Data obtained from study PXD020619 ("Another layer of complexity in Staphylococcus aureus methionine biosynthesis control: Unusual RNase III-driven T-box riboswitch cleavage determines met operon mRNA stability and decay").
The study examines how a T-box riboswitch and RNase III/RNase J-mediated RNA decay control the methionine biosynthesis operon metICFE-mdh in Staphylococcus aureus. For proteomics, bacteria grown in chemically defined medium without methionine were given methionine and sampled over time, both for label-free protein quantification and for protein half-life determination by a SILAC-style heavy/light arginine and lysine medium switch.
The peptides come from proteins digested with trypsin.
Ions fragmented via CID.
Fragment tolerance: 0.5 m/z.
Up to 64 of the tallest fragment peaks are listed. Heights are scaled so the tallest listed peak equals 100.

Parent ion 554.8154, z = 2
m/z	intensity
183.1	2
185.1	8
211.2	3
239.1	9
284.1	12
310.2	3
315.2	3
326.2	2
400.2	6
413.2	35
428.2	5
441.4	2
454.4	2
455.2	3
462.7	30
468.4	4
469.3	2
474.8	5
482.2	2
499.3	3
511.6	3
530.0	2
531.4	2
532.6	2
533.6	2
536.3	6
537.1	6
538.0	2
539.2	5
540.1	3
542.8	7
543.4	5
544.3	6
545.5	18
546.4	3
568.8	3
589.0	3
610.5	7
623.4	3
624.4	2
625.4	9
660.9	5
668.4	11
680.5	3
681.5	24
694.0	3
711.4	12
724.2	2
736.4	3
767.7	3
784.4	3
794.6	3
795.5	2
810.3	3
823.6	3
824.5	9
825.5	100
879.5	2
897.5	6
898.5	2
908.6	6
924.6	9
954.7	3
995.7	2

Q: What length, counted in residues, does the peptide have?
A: Residues: 10.

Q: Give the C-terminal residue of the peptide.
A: Arginine [R].

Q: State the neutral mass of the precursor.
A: Neutral mass: 1107.616 Da; formula: (m/z − 1.00728) × 2.

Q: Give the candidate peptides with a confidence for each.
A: IAVPALTEER(+10)
Assignment confidence: 99%

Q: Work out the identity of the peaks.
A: 825.5: y(7); 413.2: y(7)++; 462.7: y(8)++; 545.5: p-H2O++; 711.4: y(6)-NH3; 284.1: b(3); 924.6: y(8) or b(9); 544.3: y(4); 995.7: y(9)